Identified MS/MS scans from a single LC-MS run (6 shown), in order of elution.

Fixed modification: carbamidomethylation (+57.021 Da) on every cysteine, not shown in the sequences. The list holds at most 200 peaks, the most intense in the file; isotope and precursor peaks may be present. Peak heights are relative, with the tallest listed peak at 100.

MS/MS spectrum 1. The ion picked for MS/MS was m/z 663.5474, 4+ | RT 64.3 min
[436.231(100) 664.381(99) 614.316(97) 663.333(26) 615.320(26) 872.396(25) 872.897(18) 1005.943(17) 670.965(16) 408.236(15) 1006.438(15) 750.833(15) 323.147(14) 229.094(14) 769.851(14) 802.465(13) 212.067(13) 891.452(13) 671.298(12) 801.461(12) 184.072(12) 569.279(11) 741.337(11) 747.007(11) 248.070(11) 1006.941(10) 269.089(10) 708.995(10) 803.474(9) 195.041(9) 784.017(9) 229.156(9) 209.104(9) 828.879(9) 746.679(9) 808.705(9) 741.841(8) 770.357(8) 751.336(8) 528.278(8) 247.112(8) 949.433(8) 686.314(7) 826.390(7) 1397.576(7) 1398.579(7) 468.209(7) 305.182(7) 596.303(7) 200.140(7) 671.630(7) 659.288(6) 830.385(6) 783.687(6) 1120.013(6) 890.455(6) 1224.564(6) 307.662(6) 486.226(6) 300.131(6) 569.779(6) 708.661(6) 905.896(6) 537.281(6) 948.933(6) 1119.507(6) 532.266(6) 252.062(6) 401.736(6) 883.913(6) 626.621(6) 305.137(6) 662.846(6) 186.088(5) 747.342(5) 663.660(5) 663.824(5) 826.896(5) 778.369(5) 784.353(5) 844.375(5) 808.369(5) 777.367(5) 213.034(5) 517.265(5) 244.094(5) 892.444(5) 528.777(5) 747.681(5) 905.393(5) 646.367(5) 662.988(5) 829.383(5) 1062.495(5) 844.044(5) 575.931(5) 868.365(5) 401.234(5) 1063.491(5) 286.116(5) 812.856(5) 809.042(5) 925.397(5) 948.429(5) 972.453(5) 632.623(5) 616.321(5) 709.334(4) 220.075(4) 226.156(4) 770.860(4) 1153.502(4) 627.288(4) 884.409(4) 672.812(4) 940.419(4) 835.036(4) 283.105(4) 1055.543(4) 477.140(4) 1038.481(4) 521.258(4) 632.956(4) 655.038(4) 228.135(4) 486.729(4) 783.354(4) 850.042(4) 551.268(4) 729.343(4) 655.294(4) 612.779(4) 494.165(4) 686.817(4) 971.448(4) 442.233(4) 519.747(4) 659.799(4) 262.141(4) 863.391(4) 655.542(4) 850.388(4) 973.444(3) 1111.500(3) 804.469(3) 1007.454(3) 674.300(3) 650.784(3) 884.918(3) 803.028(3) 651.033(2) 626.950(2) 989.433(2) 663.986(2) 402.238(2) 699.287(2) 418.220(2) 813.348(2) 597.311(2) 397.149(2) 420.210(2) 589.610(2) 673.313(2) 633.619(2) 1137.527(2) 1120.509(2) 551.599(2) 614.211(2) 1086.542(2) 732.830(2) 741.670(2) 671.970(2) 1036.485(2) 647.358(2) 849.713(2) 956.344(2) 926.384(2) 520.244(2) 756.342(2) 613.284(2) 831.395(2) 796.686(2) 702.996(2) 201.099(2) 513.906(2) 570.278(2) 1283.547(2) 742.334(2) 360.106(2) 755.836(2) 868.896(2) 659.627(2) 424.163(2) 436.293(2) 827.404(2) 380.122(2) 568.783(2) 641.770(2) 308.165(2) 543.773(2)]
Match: NNGQNLDEDLGHCEPKTDPPSADK
P(correct): 0.99
Identified fragments: 201.099 is a2, 212.067 is b2-NH3, 229.094 is b2, 262.141 is y2, 269.089 is b3-NH3, 286.116 is b3, 300.131 is internal-NGQ, 307.662 is y6^2, 308.165 is y6^2 13C, 360.106 is internal-DED, 397.149 is b4-NH3, 420.210 is y4, 442.233 is internal-PKTD, 468.209 is internal-PPSAD, 517.265 is y5, 528.278 is y10^2, 528.777 is y10^2 13C, 551.268 is y15^3, 551.599 is y15^3 13C, 589.610 is y16^3, 596.303 is y6-H2O, 597.311 is y6-H2O 13C, 614.316 is y6, 615.320 is y6 13C, 616.321 is y6 13C2, 632.623 is y17^3, 632.956 is y17^3 13C, 659.288 is parent-NH3^4, 670.965 is y18^3, 671.298 is y18^3 13C, 671.630 is y18^3 13C2, 671.970 is y18^3 13C3, 672.812 is y12^2, 673.313 is y12^2 13C, 708.661 is y19^3, 708.995 is y19^3 13C, 709.334 is y19^3 13C2, 729.343 is y7, 732.830 is y13-NH3^2, 741.337 is y13^2, 741.841 is y13^2 13C, 746.679 is y20^3, 747.007 is y20^3 13C, 747.342 is y20^3 13C2, 747.681 is y20^3 13C3, 769.851 is y14^2, 770.357 is y14^2 13C, 770.860 is y14^2 13C2, 808.369 is y22^3, 808.705 is y22^3 13C, 809.042 is y22^3 13C2, 826.390 is y15^2, 826.896 is y15^2 13C, 827.404 is y15^2 13C2, 830.385 is y8, 831.395 is y8 13C, 883.913 is y16^2, 884.409 is y16^2 13C, 884.918 is y16^2 13C2, 948.429 is y17^2, 948.933 is y17^2 13C, 949.433 is y17^2 13C2, 1005.943 is y18^2, 1006.438 is y18^2 13C, 1006.941 is y18^2 13C2, 1055.543 is y10, 1062.495 is y19^2, 1119.507 is y20^2, 1120.013 is y20^2 13C, 1120.509 is y20^2 13C2

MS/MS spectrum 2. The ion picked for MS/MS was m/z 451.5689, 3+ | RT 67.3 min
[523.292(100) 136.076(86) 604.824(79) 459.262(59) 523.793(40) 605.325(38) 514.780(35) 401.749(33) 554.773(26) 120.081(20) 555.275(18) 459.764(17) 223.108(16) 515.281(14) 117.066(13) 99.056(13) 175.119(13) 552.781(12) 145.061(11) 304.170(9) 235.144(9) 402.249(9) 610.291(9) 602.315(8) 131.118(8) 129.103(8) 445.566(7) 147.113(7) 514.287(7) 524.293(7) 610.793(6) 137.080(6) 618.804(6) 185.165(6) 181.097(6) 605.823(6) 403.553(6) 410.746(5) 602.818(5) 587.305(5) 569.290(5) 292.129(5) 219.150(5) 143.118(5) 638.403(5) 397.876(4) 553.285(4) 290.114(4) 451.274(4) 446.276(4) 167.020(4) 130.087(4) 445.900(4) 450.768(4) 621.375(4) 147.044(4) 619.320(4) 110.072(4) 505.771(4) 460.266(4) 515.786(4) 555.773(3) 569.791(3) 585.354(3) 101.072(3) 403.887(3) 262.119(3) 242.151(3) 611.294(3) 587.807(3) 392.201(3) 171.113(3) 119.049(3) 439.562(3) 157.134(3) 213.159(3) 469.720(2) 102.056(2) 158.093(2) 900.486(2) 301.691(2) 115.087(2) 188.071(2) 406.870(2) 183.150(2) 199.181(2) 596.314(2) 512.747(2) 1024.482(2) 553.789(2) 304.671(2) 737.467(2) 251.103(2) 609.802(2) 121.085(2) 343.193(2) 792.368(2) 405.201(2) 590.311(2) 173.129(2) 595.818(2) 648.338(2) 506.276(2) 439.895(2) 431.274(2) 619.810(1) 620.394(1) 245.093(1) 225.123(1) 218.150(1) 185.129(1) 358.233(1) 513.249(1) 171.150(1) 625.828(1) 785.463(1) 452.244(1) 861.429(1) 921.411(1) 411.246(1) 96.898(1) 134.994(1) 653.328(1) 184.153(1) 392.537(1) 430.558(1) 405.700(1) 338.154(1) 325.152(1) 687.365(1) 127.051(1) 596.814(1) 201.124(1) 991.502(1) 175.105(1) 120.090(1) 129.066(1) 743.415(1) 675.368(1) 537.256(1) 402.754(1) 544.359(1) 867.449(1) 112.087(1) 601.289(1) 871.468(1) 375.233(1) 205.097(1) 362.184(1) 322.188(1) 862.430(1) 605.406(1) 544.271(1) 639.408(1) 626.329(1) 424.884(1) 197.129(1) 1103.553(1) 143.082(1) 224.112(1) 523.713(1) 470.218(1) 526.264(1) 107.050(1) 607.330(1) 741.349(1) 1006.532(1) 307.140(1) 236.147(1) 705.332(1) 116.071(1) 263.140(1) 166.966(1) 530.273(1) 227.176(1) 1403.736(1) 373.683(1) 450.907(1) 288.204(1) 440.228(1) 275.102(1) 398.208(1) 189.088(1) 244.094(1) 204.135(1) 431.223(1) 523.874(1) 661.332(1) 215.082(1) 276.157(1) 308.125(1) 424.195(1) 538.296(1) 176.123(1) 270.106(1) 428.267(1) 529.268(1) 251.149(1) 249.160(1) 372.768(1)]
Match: GSYQDSLRASIR
P(correct): 0.99
Identified fragments: 101.072 is immonium Q, 112.087 is immonium R-NH3, 117.066 is a2, 127.051 is b2-H2O, 136.076 is immonium Y, 137.080 is immonium Y 13C, 145.061 is b2, 158.093 is y1-NH3, 173.129 is internal-SL-CO, 175.119 is y1, 176.123 is y1 13C, 201.124 is internal-SL, 223.108 is internal-SY-CO, 224.112 is internal-SY-CO 13C, 244.094 is internal-QD, 251.103 is internal-SY, 288.204 is y2, 290.114 is b3-H2O, 292.129 is internal-YQ, 301.691 is y5^2, 308.125 is b3, 358.233 is y6^2, 375.233 is y3, 401.749 is y7^2, 402.249 is y7^2 13C, 402.754 is y7^2 13C2, 403.553 is y10^3, 403.887 is y10^3 13C, 428.267 is y4-H2O, 445.566 is parent-H2O^3, 445.900 is parent-H2O^3 13C, 446.276 is y4, 459.262 is y8^2, 459.764 is y8^2 13C, 460.266 is y8^2 13C2, 514.287 is y9-H2O^2, 514.780 is y9-NH3^2, 515.281 is y9-NH3^2 13C, 515.786 is y9-NH3^2 13C2, 523.292 is y9^2, 523.793 is y9^2 13C, 524.293 is y9^2 13C2, 585.354 is y5-NH3, 595.818 is y10-H2O^2, 596.314 is y10-NH3^2, 596.814 is y10-NH3^2 13C, 604.824 is y10^2, 605.325 is y10^2 13C, 605.823 is y10^2 13C2, 648.338 is y11^2, 785.463 is y7-NH3, 900.486 is y8-NH3

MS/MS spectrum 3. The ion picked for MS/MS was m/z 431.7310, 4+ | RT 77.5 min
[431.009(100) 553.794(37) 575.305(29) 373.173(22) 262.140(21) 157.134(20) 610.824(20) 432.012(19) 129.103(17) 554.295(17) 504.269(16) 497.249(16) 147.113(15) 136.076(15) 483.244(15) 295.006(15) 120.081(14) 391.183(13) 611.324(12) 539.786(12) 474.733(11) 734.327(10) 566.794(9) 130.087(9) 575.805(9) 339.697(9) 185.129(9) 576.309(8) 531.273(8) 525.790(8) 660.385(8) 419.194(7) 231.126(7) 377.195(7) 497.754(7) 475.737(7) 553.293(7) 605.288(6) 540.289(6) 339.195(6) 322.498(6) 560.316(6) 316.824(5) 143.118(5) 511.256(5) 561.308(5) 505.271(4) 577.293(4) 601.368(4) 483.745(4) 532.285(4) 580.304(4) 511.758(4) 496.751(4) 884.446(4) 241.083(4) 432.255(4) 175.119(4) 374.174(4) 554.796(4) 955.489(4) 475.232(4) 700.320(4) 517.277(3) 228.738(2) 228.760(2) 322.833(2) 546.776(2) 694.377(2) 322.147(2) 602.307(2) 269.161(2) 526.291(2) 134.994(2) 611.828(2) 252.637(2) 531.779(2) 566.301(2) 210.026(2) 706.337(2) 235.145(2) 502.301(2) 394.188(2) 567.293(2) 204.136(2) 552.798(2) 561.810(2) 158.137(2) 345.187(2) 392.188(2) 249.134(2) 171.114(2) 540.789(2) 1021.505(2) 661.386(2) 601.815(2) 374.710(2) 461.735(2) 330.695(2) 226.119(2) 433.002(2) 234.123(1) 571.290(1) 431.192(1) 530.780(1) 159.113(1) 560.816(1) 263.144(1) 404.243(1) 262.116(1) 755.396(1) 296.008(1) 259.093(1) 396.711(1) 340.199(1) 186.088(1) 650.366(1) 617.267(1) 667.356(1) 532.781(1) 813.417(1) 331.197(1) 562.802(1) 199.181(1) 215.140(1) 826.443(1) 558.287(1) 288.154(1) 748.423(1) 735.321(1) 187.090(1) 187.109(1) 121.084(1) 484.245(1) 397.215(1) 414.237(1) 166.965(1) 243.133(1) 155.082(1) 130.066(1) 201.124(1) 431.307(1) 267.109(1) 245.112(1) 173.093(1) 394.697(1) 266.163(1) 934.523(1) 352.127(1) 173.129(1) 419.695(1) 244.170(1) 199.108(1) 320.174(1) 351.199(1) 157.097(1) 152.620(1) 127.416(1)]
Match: KHEGLERDLAALEDK
P(correct): 0.99
Identified fragments: 129.103 is y1-H2O, 130.087 is y1-NH3, 143.118 is internal-GL-CO, 147.113 is y1, 157.134 is internal-LA-CO, 158.137 is internal-LA-CO 13C, 171.114 is internal-GL, 185.129 is internal-LA, 215.140 is internal-LE-CO, 243.133 is internal-LE, 245.112 is y2-NH3, 249.134 is b2-NH3, 252.637 is y4^2, 262.140 is y2, 263.144 is y2 13C, 266.163 is b2, 267.109 is internal-HE, 288.154 is y5^2, 322.498 is b8^3, 322.833 is b8^3 13C, 373.173 is y3-H2O, 374.174 is y3-H2O 13C, 377.195 is b3-H2O, 391.183 is y3, 392.188 is y3 13C, 474.733 is b8-NH3^2, 475.232 is b8-NH3^2 13C, 483.244 is b8^2, 483.745 is b8^2 13C, 484.245 is b8^2 13C2, 504.269 is y4, 505.271 is y4 13C, 530.780 is b9-H2O^2, 531.273 is b9-NH3^2, 531.779 is b9-NH3^2 13C, 539.786 is b9^2, 540.289 is b9^2 13C, 540.789 is b9^2 13C2, 566.301 is b10-H2O^2, 566.794 is b10-NH3^2, 567.293 is b10-NH3^2 13C, 575.305 is y5, 576.309 is y5 13C, 580.304 is y10^2, 601.815 is b11-H2O^2, 602.307 is b11-NH3^2, 610.824 is b11^2, 611.324 is b11^2 13C, 611.828 is b11^2 13C2

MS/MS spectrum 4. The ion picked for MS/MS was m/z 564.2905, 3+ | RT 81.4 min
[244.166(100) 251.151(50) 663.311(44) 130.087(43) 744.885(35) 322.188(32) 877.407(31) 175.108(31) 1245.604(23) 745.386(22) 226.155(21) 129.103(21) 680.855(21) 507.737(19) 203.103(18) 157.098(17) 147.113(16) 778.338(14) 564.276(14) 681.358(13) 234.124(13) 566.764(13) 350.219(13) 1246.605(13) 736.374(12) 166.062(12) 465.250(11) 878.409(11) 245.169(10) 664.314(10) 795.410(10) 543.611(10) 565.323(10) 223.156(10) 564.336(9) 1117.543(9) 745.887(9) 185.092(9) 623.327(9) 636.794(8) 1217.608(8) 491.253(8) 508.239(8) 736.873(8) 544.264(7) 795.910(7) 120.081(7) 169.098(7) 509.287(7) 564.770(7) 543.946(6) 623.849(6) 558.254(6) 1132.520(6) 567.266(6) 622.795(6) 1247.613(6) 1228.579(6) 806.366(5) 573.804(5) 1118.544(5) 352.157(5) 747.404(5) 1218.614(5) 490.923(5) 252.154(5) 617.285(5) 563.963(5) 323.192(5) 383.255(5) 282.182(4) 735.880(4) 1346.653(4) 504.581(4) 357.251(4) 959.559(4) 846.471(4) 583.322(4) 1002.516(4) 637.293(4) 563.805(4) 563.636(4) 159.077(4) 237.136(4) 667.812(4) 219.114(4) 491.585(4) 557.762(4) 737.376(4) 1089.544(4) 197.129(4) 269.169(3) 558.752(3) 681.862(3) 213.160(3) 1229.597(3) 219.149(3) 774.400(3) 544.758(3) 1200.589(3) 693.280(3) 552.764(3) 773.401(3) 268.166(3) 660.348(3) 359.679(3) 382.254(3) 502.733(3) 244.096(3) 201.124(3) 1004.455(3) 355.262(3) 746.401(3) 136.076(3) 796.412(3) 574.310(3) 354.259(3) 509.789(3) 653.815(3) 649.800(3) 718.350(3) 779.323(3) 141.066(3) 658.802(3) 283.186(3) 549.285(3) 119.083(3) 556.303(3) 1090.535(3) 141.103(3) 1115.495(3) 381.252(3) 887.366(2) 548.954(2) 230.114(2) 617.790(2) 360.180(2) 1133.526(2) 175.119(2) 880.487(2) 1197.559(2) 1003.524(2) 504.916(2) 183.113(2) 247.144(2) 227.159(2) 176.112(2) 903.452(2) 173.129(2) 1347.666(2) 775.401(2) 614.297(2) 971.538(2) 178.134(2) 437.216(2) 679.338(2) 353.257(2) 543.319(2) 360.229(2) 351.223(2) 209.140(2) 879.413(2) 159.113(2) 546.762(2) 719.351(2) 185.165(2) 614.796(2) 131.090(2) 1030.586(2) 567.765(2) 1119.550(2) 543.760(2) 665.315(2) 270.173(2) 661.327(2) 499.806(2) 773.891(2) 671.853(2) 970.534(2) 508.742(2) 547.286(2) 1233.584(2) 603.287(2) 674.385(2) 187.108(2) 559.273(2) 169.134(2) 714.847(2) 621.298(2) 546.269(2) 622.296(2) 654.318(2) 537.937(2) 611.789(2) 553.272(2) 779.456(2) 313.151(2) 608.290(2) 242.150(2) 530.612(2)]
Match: TTQDVEFRGYHIPK
P(correct): 0.99
Identified fragments: 120.081 is immonium F, 129.103 is y1-H2O, 130.087 is y1-NH3, 131.090 is y1-NH3 13C, 136.076 is immonium Y, 147.113 is y1, 175.108 is a2, 176.112 is a2 13C, 185.092 is b2-H2O, 203.103 is b2, 226.155 is y2-H2O, 227.159 is y2-H2O 13C, 244.166 is y2, 245.169 is y2 13C, 313.151 is b3-H2O, 357.251 is y3, 509.287 is y8^2, 509.789 is y8^2 13C, 530.612 is y13^3, 573.804 is y9^2, 574.310 is y9^2 13C, 658.802 is b11-H2O^2, 667.812 is b11^2, 671.853 is y11-H2O^2, 680.855 is y11^2, 681.358 is y11^2 13C, 681.862 is y11^2 13C2, 735.880 is y12-H2O^2, 736.374 is y12-NH3^2, 736.873 is y12-NH3^2 13C, 737.376 is y12-NH3^2 13C2, 744.885 is y12^2, 745.386 is y12^2 13C, 745.887 is y12^2 13C2, 795.410 is y13^2, 795.910 is y13^2 13C, 796.412 is y13^2 13C2, 1197.559 is b10

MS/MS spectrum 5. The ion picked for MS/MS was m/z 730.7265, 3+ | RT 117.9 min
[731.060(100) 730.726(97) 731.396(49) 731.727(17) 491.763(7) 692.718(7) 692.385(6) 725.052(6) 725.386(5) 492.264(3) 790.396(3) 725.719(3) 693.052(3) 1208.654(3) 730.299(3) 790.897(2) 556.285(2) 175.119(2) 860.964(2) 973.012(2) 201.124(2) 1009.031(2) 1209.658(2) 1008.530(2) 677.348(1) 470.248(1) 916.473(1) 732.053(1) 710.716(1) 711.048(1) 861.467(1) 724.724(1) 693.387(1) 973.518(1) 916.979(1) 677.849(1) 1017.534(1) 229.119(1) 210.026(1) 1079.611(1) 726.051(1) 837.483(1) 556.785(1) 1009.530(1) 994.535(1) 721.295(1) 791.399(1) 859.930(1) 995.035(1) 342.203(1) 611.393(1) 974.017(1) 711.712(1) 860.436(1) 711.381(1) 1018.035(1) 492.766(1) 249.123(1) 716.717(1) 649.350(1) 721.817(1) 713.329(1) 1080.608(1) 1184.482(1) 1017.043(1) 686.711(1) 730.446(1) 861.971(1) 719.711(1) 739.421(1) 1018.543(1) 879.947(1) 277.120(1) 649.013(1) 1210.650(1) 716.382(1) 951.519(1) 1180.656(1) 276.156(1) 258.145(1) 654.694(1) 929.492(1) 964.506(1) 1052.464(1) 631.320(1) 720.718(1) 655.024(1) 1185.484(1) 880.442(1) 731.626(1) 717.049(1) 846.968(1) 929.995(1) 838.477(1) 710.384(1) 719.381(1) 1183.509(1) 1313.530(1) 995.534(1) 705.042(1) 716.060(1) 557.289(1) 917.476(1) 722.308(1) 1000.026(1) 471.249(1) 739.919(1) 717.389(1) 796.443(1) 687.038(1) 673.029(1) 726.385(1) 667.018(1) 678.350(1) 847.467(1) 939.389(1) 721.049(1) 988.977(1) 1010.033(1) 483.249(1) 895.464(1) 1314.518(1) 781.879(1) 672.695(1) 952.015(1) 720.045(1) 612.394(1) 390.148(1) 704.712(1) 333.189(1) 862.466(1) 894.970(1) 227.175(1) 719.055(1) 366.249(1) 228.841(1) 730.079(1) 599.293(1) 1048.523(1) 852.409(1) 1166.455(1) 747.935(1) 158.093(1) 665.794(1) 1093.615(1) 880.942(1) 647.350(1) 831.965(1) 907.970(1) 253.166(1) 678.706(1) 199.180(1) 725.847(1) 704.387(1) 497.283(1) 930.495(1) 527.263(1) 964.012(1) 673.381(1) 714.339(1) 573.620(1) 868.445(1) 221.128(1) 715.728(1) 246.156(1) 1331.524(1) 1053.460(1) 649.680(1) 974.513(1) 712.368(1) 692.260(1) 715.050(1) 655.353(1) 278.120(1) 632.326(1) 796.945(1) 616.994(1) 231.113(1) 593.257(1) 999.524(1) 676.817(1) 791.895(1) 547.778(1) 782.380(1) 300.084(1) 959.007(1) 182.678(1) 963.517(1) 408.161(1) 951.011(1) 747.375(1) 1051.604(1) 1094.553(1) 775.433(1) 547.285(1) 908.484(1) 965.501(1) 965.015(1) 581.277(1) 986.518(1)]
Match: DILLRPELEELRNEHSAR
P(correct): 0.99
Identified fragments: 158.093 is y1-NH3, 175.119 is y1, 199.180 is internal-IL-CO, 201.124 is a2, 227.175 is internal-IL, 229.119 is b2, 246.156 is y2, 333.189 is y3, 342.203 is b3, 470.248 is y4, 471.249 is y4 13C, 483.249 is y8-NH3^2, 491.763 is y8^2, 492.264 is y8^2 13C, 492.766 is y8^2 13C2, 556.285 is y9^2, 556.785 is y9^2 13C, 557.289 is y9^2 13C2, 581.277 is y5-H2O, 599.293 is y5, 611.393 is b5, 612.394 is b5 13C, 616.994 is y15^3, 654.694 is y16^3, 655.024 is y16^3 13C, 655.353 is y16^3 13C2, 677.348 is y11^2, 677.849 is y11^2 13C, 678.350 is y11^2 13C2, 692.385 is y17^3, 692.718 is y17^3 13C, 693.052 is y17^3 13C2, 693.387 is y17^3 13C3, 713.329 is y6, 714.339 is y6 13C, 724.724 is parent-H2O^3, 725.052 is parent-NH3^3, 725.386 is parent-NH3^3 13C, 725.719 is parent-NH3^3 13C2, 726.051 is parent-NH3^3 13C3, 730.726 is parent^3, 731.060 is parent^3 13C, 731.396 is parent^3 13C2, 731.727 is parent^3 13C3, 739.421 is b12^2, 739.919 is b12^2 13C, 781.879 is y13-NH3^2, 782.380 is y13-NH3^2 13C, 790.396 is y13^2, 790.897 is y13^2 13C, 791.399 is y13^2 13C2, 791.895 is y13^2 13C3, 796.443 is b13^2, 796.945 is b13^2 13C, 837.483 is b7, 852.409 is y7-NH3, 859.930 is y14-NH3^2, 860.436 is y14-NH3^2 13C, 860.964 is b14^2, 861.467 is b14^2 13C, 861.971 is b14^2 13C2, 862.466 is b14^2 13C3, 868.445 is y14^2, 916.473 is y15-NH3^2, 916.979 is y15-NH3^2 13C, 917.476 is y15-NH3^2 13C2, 929.492 is b15^2, 929.995 is b15^2 13C, 930.495 is b15^2 13C2, 964.506 is y8-H2O, 965.501 is y8-H2O 13C, 973.012 is b16^2, 973.518 is b16^2 13C, 974.017 is b16^2 13C2, 974.513 is b16^2 13C3, 999.524 is b17-H2O^2, 1000.026 is b17-NH3^2, 1008.530 is b17^2, 1009.031 is b17^2 13C, 1009.530 is b17^2 13C2, 1010.033 is b17^2 13C3, 1079.611 is b9, 1080.608 is b9 13C, 1180.656 is a10, 1208.654 is b10, 1209.658 is b10 13C

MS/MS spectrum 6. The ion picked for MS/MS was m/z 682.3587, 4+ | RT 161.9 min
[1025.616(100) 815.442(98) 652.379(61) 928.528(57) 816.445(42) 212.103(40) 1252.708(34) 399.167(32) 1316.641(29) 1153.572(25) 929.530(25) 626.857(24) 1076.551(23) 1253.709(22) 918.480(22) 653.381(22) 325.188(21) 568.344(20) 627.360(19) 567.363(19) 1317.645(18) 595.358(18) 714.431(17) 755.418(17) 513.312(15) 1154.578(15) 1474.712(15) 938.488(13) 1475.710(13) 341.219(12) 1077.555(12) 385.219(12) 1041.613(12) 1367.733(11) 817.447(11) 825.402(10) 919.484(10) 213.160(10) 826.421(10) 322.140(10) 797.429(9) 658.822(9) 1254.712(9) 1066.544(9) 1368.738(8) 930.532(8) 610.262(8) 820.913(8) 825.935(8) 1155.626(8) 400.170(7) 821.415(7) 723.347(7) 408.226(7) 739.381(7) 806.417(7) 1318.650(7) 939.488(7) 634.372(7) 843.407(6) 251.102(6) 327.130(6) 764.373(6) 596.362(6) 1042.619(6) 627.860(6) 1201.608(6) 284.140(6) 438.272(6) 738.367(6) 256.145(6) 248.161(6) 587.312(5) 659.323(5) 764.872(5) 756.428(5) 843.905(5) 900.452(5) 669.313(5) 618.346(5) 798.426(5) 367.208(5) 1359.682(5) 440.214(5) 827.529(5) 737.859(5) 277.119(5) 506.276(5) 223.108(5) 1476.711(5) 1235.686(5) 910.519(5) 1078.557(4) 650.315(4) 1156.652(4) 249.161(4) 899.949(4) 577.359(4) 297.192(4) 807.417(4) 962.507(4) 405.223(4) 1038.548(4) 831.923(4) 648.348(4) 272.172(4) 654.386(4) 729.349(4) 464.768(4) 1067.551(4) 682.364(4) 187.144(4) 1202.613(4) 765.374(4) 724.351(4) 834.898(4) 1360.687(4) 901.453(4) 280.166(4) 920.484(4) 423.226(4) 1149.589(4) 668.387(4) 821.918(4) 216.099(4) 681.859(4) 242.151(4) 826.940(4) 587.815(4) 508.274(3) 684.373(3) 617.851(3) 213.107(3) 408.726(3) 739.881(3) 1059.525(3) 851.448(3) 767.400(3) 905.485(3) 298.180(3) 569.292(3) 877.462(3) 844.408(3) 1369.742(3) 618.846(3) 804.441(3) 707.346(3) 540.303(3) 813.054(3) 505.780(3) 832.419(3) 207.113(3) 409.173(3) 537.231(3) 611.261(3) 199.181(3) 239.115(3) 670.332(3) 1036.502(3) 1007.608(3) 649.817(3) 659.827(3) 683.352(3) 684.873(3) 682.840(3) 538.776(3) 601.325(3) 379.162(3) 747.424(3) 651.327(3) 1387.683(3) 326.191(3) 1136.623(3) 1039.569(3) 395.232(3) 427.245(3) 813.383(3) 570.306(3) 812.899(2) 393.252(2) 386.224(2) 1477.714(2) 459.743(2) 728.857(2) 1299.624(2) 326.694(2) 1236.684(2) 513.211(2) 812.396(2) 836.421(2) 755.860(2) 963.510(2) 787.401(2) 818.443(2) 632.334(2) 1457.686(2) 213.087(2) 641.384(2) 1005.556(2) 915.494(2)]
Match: SAYSQIRVGNPWDPNILYGPLHTK
P(correct): 0.99
Identified fragments: 212.103 is internal-NP, 213.087 is internal-DP, 213.107 is internal-NP 13C, 216.099 is internal-SQ, 223.108 is internal-YS-CO, 239.115 is internal-HT, 242.151 is internal-QI, 248.161 is y2, 251.102 is internal-YS, 256.145 is internal-PW-CO, 284.140 is internal-PW, 298.180 is y5^2, 322.140 is b3, 325.188 is internal-PNI, 326.191 is internal-PNI 13C, 327.130 is internal-DPN, 341.219 is internal-NIL, 367.208 is y3-H2O, 379.162 is internal-YSQ, 385.219 is y3, 386.224 is y3 13C, 399.167 is internal-PWD, 400.170 is internal-PWD 13C, 405.223 is internal-GPLH, 408.226 is y7^2, 408.726 is y7^2 13C, 409.173 is b4, 427.245 is internal-RVGN, 438.272 is internal-PNIL, 440.214 is internal-DPNI, 464.768 is y8^2, 513.211 is internal-NPWD, 537.231 is b5, 538.776 is b10^2, 587.312 is b11^2, 587.815 is b11^2 13C, 595.358 is y5, 596.362 is y5 13C, 610.262 is internal-PWDPN, 611.261 is internal-PWDPN 13C, 617.851 is y11-H2O^2, 618.346 is y11-NH3^2, 618.846 is y11-NH3^2 13C, 626.857 is y11^2, 627.360 is y11^2 13C, 627.860 is y11^2 13C2, 634.372 is y6-H2O, 650.315 is b6, 652.379 is y6, 653.381 is y6 13C, 654.386 is y6 13C2, 684.373 is y12^2, 684.873 is y12^2 13C, 723.347 is internal-PWDPNI, 724.351 is internal-PWDPNI 13C, 728.857 is b13-H2O^2, 729.349 is b13-NH3^2, 737.859 is b13^2, 738.367 is b13^2 13C, 797.429 is y7-H2O, 798.426 is y7-H2O 13C, 806.417 is b7, 807.417 is b7 13C, 815.442 is y7, 816.445 is y7 13C, 817.447 is y7 13C2, 818.443 is y7 13C3, 825.935 is y14^2, 834.898 is b15-NH3^2, 843.407 is b15^2, 843.905 is b15^2 13C, 844.408 is b15^2 13C2, 899.949 is b16^2, 900.452 is b16^2 13C, 905.485 is b8, 910.519 is y8-H2O, 928.528 is y8, 929.530 is y8 13C, 930.532 is y8 13C2, 962.507 is b9, 963.510 is b9 13C, 1041.613 is y9, 1042.619 is y9 13C, 1059.525 is b10-NH3, 1066.544 is b19^2, 1076.551 is b10, 1077.555 is b10 13C, 1078.557 is b10 13C2, 1235.686 is y11-NH3, 1236.684 is y11-NH3 13C, 1252.708 is y11, 1253.709 is y11 13C, 1254.712 is y11 13C2, 1359.682 is b12, 1360.687 is b12 13C, 1367.733 is y12, 1368.738 is y12 13C, 1369.742 is y12 13C2, 1457.686 is b13-NH3, 1474.712 is b13, 1475.710 is b13 13C, 1476.711 is b13 13C2, 1477.714 is b13 13C3

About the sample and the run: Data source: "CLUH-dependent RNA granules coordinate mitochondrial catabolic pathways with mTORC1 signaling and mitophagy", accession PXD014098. The sample under study is from Mus musculus. The study asks how the mRNA-binding protein CLUH organises mitochondrial metabolism in liver cells in response to nutrients. Label-free proteomics compared primary hepatocytes from liver-specific Cluh knockout mice and wild-type littermates, under basal glucose-rich medium and after 2 h of HBSS starvation. enzyme=trypsin. Fragment spectra were generated by HCD and measured on Q Exactive.